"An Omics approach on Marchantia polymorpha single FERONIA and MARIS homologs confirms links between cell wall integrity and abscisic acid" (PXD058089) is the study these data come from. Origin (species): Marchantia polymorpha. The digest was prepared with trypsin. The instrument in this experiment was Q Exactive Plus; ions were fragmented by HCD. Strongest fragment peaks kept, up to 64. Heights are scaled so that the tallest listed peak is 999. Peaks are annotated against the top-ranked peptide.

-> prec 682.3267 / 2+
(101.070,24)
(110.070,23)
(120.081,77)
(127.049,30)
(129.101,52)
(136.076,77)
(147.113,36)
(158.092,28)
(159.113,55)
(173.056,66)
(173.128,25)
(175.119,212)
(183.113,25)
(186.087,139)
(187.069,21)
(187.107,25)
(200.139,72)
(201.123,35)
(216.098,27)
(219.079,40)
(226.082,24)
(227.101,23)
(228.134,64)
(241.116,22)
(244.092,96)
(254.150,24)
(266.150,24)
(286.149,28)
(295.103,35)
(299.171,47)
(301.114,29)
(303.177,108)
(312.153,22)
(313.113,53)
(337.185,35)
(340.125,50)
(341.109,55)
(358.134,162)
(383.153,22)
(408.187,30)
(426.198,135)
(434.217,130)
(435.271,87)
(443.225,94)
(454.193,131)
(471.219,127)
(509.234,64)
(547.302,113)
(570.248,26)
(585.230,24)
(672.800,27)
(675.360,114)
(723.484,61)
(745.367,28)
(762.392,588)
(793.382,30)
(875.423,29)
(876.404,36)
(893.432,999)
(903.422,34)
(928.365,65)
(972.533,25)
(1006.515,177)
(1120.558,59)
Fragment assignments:
y1 +R 175.119
y2 +Q 303.177
y3 +M 434.217
y4 +L 547.302
y5 +Q 675.360
y6 +S 762.392
y7 +M 893.432
y8 +I 1006.515
y9 +N 1120.558
b2 +GD 173.056
b3 +A 244.092
b4 +N 358.134
b5 +I 471.219
y1-NH3 158.092
y2-NH3 286.149
y6-NH3 745.367
y7-H2O 875.423
y7-NH3 876.404
b3-H2O 226.082
b4-H2O 340.125
b4-NH3 341.109
b5-NH3 454.193
b6-NH3 585.230
a3 216.098
a5 443.225
int. AN 186.087
int. DA 187.069
int. NI-CO 200.139
int. MS 219.079
int. NI 228.134
int. ANI 299.171
int. DAN 301.114
Imm-Q 101.070
Possible peptides:
  GDANIMSQLMQR [high, 99%]
Molecular formula: C54H94N18O19S2 | Mass error: +0.3 ppm | Intensity explained: 75% | Observed mass: 1362.639 Da | Order not shown by the fragments: G1-D2